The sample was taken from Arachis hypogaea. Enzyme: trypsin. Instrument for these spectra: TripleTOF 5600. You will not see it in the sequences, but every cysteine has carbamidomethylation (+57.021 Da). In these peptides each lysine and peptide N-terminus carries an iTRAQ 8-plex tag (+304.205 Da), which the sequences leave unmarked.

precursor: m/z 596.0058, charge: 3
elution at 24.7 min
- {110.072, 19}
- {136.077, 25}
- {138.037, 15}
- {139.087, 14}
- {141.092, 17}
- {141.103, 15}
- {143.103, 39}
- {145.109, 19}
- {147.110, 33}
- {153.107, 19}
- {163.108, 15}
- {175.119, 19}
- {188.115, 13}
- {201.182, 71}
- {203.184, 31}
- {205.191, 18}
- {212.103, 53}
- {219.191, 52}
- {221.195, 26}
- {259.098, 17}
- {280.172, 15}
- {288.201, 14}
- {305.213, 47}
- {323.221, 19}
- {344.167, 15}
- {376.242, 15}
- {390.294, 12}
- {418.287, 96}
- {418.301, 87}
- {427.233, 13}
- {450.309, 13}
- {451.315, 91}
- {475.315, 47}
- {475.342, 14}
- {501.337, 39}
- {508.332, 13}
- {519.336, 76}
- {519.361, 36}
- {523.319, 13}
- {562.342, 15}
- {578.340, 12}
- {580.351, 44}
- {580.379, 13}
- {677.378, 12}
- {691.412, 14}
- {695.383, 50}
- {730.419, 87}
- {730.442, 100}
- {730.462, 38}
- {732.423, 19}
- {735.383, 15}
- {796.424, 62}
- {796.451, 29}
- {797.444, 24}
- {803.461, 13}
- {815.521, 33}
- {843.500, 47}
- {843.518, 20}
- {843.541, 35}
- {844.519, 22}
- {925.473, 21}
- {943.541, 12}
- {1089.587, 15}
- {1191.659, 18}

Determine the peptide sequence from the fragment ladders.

A precursor at m/z 596.0058 with charge 3+ means a neutral mass of 1784.996 Da.

Take water plus a proton (19.018) as the start and read the y series from the C-terminus:
y1 451.315: +432.297 = K(+304.21)
y2 580.351: +129.036 = E
y3 695.383: +115.032 = D
y4 796.424: +101.041 = T
Whole peptide (MH+) minus the last y ion: 989.58 = an open gap

Start at 1.007 (a proton) and follow the b series from the N-terminus:
b1 418.301: +417.294 = L/I with the terminal +304.21
b2 519.336: +101.035 = T
b4 730.442: +211.106 = a gap (could be N + P, in either order)
b5 843.518: +113.076 = L/I

Across the two ladders, b 843.518 to the complement of y 796.424: 147.07 = F

Together the steps give LT(211.106 Da)LFTDEK, with each open stretch written as its mass. L is written for L/I.

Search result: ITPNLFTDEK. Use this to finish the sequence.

211.106 Da is PN, whose residues add up to 211.096.
Its calculated mass is 1785.013 Da, and the precursor gives 1784.996.

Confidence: 99%
Fragment ions:
y1+ +K 451.315
y2+ +E 580.351
y3+ +D 695.383
y4+ +T 796.424
b1+ +I 418.301
b2+ +T 519.336
b4+ +PN 730.442
b5+ +L 843.518
y2-H2O+ 562.342
y3-H2O+ 677.378
y5-H2O+ 925.473
b2-H2O+ 501.337
a1+ 390.294
a5+ 815.521